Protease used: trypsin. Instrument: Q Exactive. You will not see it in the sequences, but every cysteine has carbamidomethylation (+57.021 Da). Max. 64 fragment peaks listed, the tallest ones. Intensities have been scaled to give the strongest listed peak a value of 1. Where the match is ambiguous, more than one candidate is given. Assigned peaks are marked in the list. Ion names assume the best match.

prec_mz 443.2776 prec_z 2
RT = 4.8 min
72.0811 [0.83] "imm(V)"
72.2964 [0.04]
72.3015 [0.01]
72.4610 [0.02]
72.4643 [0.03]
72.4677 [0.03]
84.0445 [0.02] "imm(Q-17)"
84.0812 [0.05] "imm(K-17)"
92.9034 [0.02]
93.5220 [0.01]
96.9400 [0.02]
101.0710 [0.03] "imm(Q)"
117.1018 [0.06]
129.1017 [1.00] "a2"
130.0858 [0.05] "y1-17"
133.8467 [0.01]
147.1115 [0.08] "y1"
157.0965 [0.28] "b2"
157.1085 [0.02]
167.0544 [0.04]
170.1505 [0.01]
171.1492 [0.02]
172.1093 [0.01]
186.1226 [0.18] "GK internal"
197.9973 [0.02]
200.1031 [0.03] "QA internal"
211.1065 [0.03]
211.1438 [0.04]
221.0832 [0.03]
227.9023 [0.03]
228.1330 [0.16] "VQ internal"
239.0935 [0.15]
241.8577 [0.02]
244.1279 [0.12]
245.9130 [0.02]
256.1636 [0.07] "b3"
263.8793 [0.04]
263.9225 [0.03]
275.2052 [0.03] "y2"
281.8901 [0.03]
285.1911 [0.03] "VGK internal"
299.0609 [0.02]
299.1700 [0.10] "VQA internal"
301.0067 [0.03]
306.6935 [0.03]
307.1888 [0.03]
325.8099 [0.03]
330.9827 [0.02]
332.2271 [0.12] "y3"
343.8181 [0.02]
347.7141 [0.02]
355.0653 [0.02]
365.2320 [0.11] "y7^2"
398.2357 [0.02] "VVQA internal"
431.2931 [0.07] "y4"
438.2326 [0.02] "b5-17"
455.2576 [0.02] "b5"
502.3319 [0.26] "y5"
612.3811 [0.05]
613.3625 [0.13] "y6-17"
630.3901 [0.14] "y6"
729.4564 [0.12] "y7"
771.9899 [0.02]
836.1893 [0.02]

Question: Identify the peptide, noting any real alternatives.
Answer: GVVQAVGKK - 0.99

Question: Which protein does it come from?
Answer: Co-chaperonin GroES (groS, A0A0K2GAU8), residues 50 to 58.

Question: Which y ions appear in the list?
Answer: y1, y2, y3, y4, y5, y6 and y7.

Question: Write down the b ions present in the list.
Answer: b2, b3 and b5.

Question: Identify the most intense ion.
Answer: m/z 129.1017 = a2; the first 2 residues (GV), charge 1+, minus CO.